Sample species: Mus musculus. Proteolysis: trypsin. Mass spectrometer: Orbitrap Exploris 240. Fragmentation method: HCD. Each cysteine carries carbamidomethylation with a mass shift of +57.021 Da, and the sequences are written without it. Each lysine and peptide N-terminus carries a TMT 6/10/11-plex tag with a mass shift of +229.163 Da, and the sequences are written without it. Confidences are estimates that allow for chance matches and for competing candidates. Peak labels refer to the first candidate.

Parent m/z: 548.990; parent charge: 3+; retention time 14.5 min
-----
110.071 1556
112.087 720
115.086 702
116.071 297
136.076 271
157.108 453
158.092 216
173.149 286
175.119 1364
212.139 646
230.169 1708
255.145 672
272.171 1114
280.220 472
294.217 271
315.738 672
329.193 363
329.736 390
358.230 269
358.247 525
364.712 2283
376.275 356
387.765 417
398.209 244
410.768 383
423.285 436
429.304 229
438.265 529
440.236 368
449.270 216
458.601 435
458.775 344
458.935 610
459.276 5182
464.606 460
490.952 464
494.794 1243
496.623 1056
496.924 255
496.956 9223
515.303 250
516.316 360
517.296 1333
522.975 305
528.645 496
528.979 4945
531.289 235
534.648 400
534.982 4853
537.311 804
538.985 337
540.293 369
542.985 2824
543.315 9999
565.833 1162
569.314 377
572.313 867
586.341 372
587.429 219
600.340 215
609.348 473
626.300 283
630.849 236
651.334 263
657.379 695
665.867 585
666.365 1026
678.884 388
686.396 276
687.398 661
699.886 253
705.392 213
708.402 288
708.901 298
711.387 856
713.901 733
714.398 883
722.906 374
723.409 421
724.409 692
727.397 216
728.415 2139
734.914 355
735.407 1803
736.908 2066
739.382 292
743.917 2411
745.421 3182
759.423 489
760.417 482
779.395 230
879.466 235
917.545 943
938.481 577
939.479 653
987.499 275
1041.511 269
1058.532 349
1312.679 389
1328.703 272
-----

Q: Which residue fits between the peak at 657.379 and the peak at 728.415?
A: Spacing 71.036 -> alanine (A), residue mass 71.037.

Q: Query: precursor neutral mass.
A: It comes to 1643.948 Da, via (m/z − 1.00728) × 3.

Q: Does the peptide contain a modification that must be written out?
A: No modifications to list.

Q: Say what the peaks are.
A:
imm. R-17 112.087
y1-18 157.108
y1-17 158.092
y1 175.119
tag ion 230.169
y2-17 255.145
y2 272.171
b1^2+ 294.217
y6^2+ 329.193
b2^2+ 329.736
b3^2+ 358.247
y7^2+ 364.712
b5^2+ 459.276
b6^2+ 494.794
y4 515.303
prec-18^3+ 542.985
prec-17^3+ 543.315
b8^2+ 565.833
y5-17 569.314
y5 586.341
b1 587.429
b9-18^2+ 600.340
b9^2+ 609.348
y6 657.379
b10-17^2+ 678.884
b10^2+ 687.398
y7-17 711.387
y7 728.415
b5 917.545
y10 987.499
y11-17 1041.511
y11 1058.532

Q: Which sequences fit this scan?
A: KAGSDAAASRPR, high

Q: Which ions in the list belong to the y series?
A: y1, y2, y4, y5, y6, y7, y10 and y11.

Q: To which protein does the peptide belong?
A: Large ribosomal subunit protein eL6 (Rpl6, P47911), residues 18 to 29.